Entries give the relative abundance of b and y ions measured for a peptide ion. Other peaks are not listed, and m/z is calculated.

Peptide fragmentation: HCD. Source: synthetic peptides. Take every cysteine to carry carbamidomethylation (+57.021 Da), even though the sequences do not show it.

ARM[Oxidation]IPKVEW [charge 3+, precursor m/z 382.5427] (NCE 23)
713.413:120 [b(6)]
658.356:420 [y(5)]
585.318:30 [b(5)]
561.303:50 [y(4)]
488.265:460 [b(4)]
471.266:999 [b(8)++]
406.744:320 [b(7)++]
375.181:390 [b(3)]
357.210:120 [b(6)++]
329.682:50 [y(5)++]
293.163:60 [b(5)++]
244.636:30 [b(4)++]
228.146:50 [b(2)]
205.097:400 [y(1)]
188.094:140 [b(3)++]

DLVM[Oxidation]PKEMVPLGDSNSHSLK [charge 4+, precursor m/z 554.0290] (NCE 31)
1154.580:90 [y(11)]
1059.521:80 [b(9)]
1057.527:100 [y(10)]
960.453:230 [b(8)]
944.443:360 [y(9)]
943.461:10 [y(17)++]
887.422:50 [y(8)]
869.943:110 [y(16)++]
829.412:130 [b(7)]
772.395:80 [y(7)]
764.873:20 [b(14)++]
757.369:20 [y(14)++]
700.370:40 [b(6)]
685.363:30 [y(6)]
662.333:130 [y(18)+++]
629.310:60 [y(17)+++]
627.328:50 [y(12)++]
580.298:60 [y(16)+++]
578.791:90 [b(10)++]
577.794:999 [y(11)++]
571.320:70 [y(5)]
547.947:20 [y(15)+++]
530.264:30 [b(9)++]
529.267:190 [y(10)++]
484.288:30 [y(4)]
480.730:20 [b(8)++]
475.222:60 [b(4)]
472.725:220 [y(9)++]
444.215:40 [y(8)++]
415.210:60 [b(7)++]
386.701:70 [y(7)++]
385.532:470 [y(11)+++]
347.229:60 [y(3)]
328.187:60 [b(3)]
260.197:30 [y(2)]
229.118:190 [b(2)]
147.113:100 [y(1)]

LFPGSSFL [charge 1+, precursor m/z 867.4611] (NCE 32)
754.377:60 [y(7)]
736.366:20 [b(7)]
607.309:999 [y(6)]
589.298:120 [b(6)]
510.256:10 [y(5)]
453.234:20 [y(4)]
366.202:10 [y(3)]
279.170:60 [y(2)]
261.160:40 [b(2)]

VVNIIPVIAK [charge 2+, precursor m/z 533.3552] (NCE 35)
966.635:30 [y(9)]
867.566:450 [y(8)]
753.523:130 [y(7)]
640.439:390 [y(6)]
527.355:999 [y(5)]
430.302:20 [y(4)]
426.271:70 [b(4)]
331.234:170 [y(3)]
313.187:330 [b(3)]
218.150:100 [y(2)]
199.144:330 [b(2)]
147.113:60 [y(1)]

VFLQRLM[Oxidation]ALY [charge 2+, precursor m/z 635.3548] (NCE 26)
1170.634:80 [y(9)]
1088.629:270 [b(9)]
1023.566:480 [y(8)]
975.544:639 [b(8)]
910.482:260 [y(7)]
904.507:320 [b(7)]
782.423:100 [y(6)]
757.472:130 [b(6)]
644.388:80 [b(5)]
626.322:40 [y(5)]
585.821:30 [y(9)++]
544.818:290 [b(9)++]
513.238:40 [y(4)]
512.286:80 [y(8)++]
488.276:999 [b(8)++]
452.757:180 [b(7)++]
366.202:60 [y(3)]
360.228:80 [b(3)]
295.165:210 [y(2)]
247.144:420 [b(2)]
182.081:240 [y(1)]

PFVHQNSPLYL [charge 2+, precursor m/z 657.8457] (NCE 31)
1183.589:100 [b(10)]
1020.526:999 [b(9)]
907.442:90 [b(8)]
810.389:559 [b(7)]
723.357:150 [b(6)]
609.314:180 [b(5)]
510.767:410 [b(9)++]
505.302:130 [y(4)]
481.256:140 [b(4)]
454.225:619 [b(8)++]
405.698:509 [b(7)++]
362.182:40 [b(6)++]
344.197:70 [b(3)]
295.165:929 [y(2)]
245.128:70 [b(2)]
132.102:280 [y(1)]

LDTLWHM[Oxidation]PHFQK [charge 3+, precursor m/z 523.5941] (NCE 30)
1126.525:70 [y(8)]
940.446:330 [y(7)]
803.387:410 [y(6)]
728.346:999 [y(11)++]
670.832:669 [y(10)++]
656.352:729 [y(5)]
620.308:230 [y(9)++]
563.766:749 [y(8)++]
559.299:170 [y(4)]
470.727:500 [y(7)++]
422.240:250 [y(3)]
402.197:50 [y(6)++]
330.166:400 [b(3)]
275.171:160 [y(2)]
229.118:689 [b(2)]
147.113:350 [y(1)]

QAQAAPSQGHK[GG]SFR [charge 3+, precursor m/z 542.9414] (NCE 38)
1299.655:30 [y(11)]
1228.618:50 [y(10)]
1157.581:350 [y(9)]
1060.528:360 [y(8)]
973.496:240 [y(7)]
845.438:669 [y(6)]
788.416:280 [y(5)]
714.361:20 [y(12)++]
653.318:20 [b(12)++]
651.357:450 [y(4)]
650.331:60 [y(11)++]
614.813:220 [y(10)++]
579.294:999 [y(9)++]
530.768:350 [y(8)++]
487.252:90 [y(7)++]
423.222:80 [y(6)++]
409.219:300 [y(3)]
399.199:20 [b(4)]
394.712:160 [y(5)++]
328.162:50 [b(3)]
322.187:70 [y(2)]
200.103:310 [b(2)]
175.119:150 [y(1)]

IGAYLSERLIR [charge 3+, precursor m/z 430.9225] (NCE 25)
589.338:999 [y(10)++]
560.827:210 [y(9)++]
525.309:80 [y(8)++]
443.777:30 [y(7)++]
387.235:10 [y(6)++]
175.119:20 [y(1)]
171.113:40 [b(2)]

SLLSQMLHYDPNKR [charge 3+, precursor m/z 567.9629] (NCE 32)
1173.583:30 [y(9)]
1042.543:70 [y(8)]
929.459:220 [y(7)]
807.925:20 [y(13)++]
792.400:180 [y(6)]
751.383:999 [y(12)++]
700.337:20 [b(12)++]
694.841:819 [y(11)++]
651.325:100 [y(10)++]
643.316:50 [b(11)++]
629.337:90 [y(5)]
587.295:120 [y(9)++]
521.775:80 [y(8)++]
514.310:639 [y(4)]
465.233:160 [y(7)++]
314.207:50 [b(3)]
257.658:30 [y(4)++]
201.123:500 [b(2)]
175.119:120 [y(1)]